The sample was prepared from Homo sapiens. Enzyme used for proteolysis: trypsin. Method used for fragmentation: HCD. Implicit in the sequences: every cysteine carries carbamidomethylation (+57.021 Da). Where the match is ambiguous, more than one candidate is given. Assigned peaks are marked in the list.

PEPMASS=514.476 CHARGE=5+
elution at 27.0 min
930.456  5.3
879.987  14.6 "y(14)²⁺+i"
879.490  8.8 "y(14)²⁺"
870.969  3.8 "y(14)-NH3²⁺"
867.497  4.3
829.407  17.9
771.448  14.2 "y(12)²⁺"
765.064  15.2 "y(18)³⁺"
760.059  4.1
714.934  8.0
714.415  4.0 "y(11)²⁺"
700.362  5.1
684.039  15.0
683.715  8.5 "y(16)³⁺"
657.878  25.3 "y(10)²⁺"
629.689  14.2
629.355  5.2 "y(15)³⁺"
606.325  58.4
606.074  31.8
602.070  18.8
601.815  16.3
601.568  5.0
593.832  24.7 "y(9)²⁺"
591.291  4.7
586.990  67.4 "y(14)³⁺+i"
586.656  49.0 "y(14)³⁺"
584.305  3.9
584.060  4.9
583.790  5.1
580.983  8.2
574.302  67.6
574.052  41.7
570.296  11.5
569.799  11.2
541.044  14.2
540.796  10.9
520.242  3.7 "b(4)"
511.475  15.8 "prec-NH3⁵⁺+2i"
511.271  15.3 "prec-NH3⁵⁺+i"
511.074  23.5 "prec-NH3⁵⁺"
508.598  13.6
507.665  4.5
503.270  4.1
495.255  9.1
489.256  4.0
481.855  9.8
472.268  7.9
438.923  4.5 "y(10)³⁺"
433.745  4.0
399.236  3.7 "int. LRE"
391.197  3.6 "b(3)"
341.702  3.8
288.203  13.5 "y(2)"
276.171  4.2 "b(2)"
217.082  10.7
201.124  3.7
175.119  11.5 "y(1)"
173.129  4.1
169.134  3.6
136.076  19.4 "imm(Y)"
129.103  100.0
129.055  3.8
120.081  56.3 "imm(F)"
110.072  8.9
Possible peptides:
1. FKDEYKSENIKLREENEKLR 99%
Modified residues: none
Molecular formula: C112H182N32O37
Monoisotopic mass: 2567.3344 Da
Explained intensity: 42%
Bond coverage: 11 of 19
From protein: Coiled-coil domain-containing protein 89 (CCDC89, Q8N998)
Protein's organism: Homo sapiens
Observed mass: 2567.344 Da